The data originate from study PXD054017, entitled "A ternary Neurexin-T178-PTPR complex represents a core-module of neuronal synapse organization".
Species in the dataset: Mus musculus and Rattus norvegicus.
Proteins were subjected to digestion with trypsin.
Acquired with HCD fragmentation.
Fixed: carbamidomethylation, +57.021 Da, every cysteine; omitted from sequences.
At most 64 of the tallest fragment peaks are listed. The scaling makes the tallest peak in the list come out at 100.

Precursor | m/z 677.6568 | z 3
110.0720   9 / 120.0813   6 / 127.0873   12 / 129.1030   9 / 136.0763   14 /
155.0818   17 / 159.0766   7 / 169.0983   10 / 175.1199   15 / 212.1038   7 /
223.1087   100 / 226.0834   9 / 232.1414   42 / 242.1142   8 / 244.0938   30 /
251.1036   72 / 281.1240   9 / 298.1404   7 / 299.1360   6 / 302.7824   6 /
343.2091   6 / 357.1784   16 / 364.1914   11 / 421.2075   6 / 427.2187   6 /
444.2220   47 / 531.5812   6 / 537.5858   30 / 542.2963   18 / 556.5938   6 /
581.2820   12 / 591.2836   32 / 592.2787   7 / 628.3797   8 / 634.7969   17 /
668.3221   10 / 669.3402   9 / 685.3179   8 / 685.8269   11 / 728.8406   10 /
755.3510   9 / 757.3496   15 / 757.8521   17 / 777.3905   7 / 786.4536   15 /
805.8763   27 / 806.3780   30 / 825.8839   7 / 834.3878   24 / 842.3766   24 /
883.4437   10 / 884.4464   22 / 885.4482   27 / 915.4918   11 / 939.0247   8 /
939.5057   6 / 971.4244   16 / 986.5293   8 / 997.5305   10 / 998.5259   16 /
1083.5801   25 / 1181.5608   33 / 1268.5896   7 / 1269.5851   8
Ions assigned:
mz,ion
110.07,imm. H
127.09,GP-CO internal
136.08,imm. Y
155.08,GP internal
175.12,y1
212.10,GPG internal
223.11,a2
232.14,y2
242.11,PGS internal
251.10,b2
299.14,GPGS internal
364.19,b3
421.21,b4
427.22,SPLE internal
444.22,y4
556.59,y17^3
581.28,y5
591.28,y11^2
634.80,y12^2
685.32,y13^2
728.84,y14^2
755.35,y7
757.35,y15^2
757.85,y15^2 M+1
805.88,y16^2
806.38,y16^2 M+1
834.39,y17^2
842.38,y8
971.42,y9
1181.56,y11
1268.59,y12
1269.59,y12 M+1
Possible sequences: {"SYLGPGSTSPLESSSHPN[Deamidated]GR": "99%"}
Modifications: deamidation on N18
Error: +7.1 ppm
Explained intensity: 64%
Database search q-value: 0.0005
Protein match: Sodium-dependent neutral amino acid transporter SLC6A17 (Slc6a17, P31662)
Protein positions: 693-712
Organism: Rattus norvegicus
Measured neutral mass: 2029.949 Da